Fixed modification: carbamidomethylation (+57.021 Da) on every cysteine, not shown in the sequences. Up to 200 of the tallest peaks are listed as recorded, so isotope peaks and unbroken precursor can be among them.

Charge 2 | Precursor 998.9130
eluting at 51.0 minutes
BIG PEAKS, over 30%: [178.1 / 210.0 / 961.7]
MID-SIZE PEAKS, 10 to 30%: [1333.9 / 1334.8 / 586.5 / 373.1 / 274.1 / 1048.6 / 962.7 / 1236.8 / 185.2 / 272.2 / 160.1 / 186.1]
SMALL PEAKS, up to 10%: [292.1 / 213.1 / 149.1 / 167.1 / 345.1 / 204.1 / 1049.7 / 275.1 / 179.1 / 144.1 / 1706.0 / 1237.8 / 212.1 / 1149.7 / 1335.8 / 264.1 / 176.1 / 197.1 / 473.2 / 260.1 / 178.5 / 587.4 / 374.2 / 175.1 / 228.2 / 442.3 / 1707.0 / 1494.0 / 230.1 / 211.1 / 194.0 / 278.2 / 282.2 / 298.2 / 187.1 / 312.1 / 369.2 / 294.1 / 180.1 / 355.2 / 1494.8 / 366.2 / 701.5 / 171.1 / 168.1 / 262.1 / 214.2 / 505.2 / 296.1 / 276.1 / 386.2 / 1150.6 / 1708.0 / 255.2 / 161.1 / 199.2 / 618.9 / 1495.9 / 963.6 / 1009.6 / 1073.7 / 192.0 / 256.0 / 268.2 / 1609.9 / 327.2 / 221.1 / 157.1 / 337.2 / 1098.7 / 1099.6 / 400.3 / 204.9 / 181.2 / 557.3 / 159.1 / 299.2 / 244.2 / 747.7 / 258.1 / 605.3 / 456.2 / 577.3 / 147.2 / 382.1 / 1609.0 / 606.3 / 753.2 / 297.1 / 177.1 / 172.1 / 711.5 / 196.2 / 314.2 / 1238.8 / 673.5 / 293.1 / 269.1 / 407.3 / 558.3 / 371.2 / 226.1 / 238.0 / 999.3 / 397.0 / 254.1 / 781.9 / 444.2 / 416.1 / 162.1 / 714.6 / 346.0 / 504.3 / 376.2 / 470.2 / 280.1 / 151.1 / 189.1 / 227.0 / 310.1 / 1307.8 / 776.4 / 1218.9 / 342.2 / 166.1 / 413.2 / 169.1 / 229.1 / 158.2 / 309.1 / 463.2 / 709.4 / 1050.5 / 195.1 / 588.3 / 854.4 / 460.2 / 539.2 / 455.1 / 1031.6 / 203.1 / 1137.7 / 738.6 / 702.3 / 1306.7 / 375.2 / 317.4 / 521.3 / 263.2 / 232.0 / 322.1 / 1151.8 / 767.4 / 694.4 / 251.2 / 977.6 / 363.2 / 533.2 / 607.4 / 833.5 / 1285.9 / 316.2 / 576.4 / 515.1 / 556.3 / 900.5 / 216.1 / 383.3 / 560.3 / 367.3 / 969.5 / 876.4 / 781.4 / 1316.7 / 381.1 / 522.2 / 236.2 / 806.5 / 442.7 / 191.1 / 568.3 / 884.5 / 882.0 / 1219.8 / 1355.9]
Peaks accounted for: 175.1 is y1 | 272.2 is y2 | 386.2 is y3 | 586.5 is y5 | 701.5 is y6 | 961.7 is y8 | 1048.6 is y9 | 1149.7 is y10 | 1236.8 is y11 | 618.9 is y11(2+) | 1333.9 is y12 | 1706.0 is y15 | 292.1 is b2 | 157.1 is y1-H2O | 274.1 is b2-H2O | 264.1 is a2 | 587.4 is y5 M+1 | 702.3 is y6 M+1 | 962.7 is y8 M+1 | 1049.7 is y9 M+1 | 1150.6 is y10 M+1 | 1237.8 is y11 M+1 | 1334.8 is y12 M+1 | 1707.0 is y15 M+1
Proposed peptide: MCPDCPSTSPYDLSNPR
How sure: 99%
Precursor error: -0.5 ppm
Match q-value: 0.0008
Stretches of unproven order: M1-C2, P3-C5, P10-Y11, L13-S14

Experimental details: The peptides come from proteins digested with trypsin. For these spectra the fragmentation method was HCD. Fragment tolerance: 0.5 m/z.